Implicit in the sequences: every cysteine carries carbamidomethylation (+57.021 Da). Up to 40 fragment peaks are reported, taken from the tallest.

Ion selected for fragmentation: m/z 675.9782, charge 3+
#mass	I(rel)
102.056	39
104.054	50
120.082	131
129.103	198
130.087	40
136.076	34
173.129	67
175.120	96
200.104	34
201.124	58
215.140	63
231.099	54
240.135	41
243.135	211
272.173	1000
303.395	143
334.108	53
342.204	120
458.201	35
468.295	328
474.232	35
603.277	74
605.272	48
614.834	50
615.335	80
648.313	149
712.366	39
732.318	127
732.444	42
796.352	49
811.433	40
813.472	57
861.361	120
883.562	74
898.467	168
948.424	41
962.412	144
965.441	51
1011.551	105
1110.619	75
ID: QKDIFSMDVTEEESDPR, 0.99
PTMs: none
Mass error: +6.4 ppm
Backbone bonds with an ion: 8 of 16
Peak labels: 102.056: Imm-E, 104.054: Imm-M, 120.082: Imm-F, 173.129: VT-CO internal, 175.120: y1, 201.124: VT internal, 231.099: TE internal, 240.135: b2-NH3, 272.173: y2, 334.108: SMD internal, 474.232: y4, 603.277: y5, 732.318: y6, 861.361: y7, 948.424: b8-NH3, 962.412: y8, 965.441: b8
Probably co-isolated: IEVISVEDPPVR (2+, m/z 676.88): 243.135: b2, 342.204: b3, 468.295: y4, 712.366: y6, 811.433: y7, 898.467: y8, 1011.551: y9, 1110.619: y10

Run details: Derived from Drosophila melanogaster. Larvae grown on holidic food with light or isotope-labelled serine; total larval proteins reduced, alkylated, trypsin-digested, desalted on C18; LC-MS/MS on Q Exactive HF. Peptides were generated by digestion with trypsin. Note that fragmentation was by HCD.